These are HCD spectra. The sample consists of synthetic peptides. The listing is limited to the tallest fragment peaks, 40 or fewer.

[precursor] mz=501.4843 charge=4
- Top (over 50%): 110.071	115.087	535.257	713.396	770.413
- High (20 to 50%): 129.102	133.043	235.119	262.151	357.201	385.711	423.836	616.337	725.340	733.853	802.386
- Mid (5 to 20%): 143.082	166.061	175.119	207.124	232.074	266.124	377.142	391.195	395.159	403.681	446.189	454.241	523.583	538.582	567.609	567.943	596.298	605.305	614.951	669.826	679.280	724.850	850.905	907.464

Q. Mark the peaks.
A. 175.119 y1 +R; 262.151 y2 +S; 391.195 y3 +E; 616.337 y5 +PK; 713.396 y6 +P; 357.201 y6++; 770.413 y7 +G; 385.711 y7++; 907.464 y8 +H; 454.241 y8++; 605.305 y11++ +SQS; 669.826 y12++ +E; 733.853 y13++ +Q; 802.386 y14++ +H; 535.257 y14+++; 850.905 y15++ +P; 567.609 y15+++; 143.082 b2 +AA; 596.298 y11-H2O++; 724.850 y13-H2O++; 725.340 y13-NH3++; 115.087 a2; 207.124 int. PH-CO; 232.074 int. AC(cam); 235.119 int. PH; 266.124 int. HQ; 110.071 immonium H; 133.043 immonium C(cam); 567.943 y15+++ M+1

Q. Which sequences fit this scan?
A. {"AAC(cam)PHQESQSHGPPKESR": "very strong"}

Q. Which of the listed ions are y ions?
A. y1, y2, y3, y5, y6, y7, y8, y11, y12, y13, y14 and y15.

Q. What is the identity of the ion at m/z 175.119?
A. Assignment for m/z 175.119: y1, i.e. the last residue (R), charge 1+.

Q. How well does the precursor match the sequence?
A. Referenced to the computed m/z of 501.4842, the error is +0.3 ppm.